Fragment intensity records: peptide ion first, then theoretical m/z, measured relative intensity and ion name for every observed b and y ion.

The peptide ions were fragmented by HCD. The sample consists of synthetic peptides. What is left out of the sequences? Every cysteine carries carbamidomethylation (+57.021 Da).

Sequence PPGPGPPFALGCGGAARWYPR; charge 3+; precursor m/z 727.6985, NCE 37
136.074	17	Imm-Y
175.119	25	y1
195.113	18	b2
252.134	26	b3
272.172	16	y2
349.187	7	b4
406.208	5	b5
435.235	7	y3
503.261	4	b6
517.270	5	y9^2+
621.314	12	y4
625.796	32	y11^2+
682.338	32	y12^2+
717.857	43	y13^2+
791.391	20	y14^2+
839.917	51	y15^2+
888.444	5	y16^2+
916.954	41	y17^2+
965.481	6	y18^2+
993.991	100	y19^2+
1033.533	5	y9
1042.518	12	y20^2+

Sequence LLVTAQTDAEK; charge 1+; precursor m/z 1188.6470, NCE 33
147.113	22	y1
227.175	99	b2
276.155	14	y2
326.244	40	b3
347.193	48	y3
427.292	34	b4
462.219	47	y4
498.329	37	b5
563.267	100	y5
626.387	11	b6
691.326	48	y6
762.363	59	y7
842.462	12	b8
863.411	69	y8
962.479	30	y9

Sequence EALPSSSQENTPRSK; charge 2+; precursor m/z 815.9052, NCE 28
201.087	17	b2
314.171	5	b3
411.224	1	b4
480.249	1	y8^2+
487.299	9	y4
567.281	2	y10^2+
588.346	3	y5
610.797	3	y11^2+
659.323	100	y12^2+
702.389	4	y6
715.865	20	y13^2+
751.384	2	y14^2+
800.378	1	b8
831.432	2	y7
929.421	1	b9
959.490	3	y8
1043.464	1	b10
1046.522	5	y9
1133.555	5	y10
1144.512	1	b11
1220.587	5	y11
1317.639	32	y12

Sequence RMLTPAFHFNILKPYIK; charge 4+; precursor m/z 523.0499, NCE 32
147.113	43	y1
201.120	9	b3^2+
251.644	3	b4^2+
260.197	22	y2
260.660	22	y4^2+
288.149	10	b2
300.170	3	b5^2+
401.233	47	b3
423.260	8	y3
424.920	7	y10^3+
473.943	5	y11^3+
477.753	25	b8^2+
502.281	59	b4
520.313	84	y4
529.973	21	y13^3+
551.287	18	b9^2+
556.313	6	b14^3+
568.347	10	y9^2+
599.333	5	b5
608.308	100	b10^2+
610.668	10	b15^3+
636.877	32	y10^2+
648.408	24	y5
664.850	56	b11^2+
670.370	38	b6
710.411	21	y11^2+
721.392	26	b12^2+
745.930	14	y12^2+
761.492	13	y6
785.440	7	b13^2+
794.456	26	y13^2+
817.439	27	b7
954.498	5	b8
988.619	6	y8
1135.687	6	y9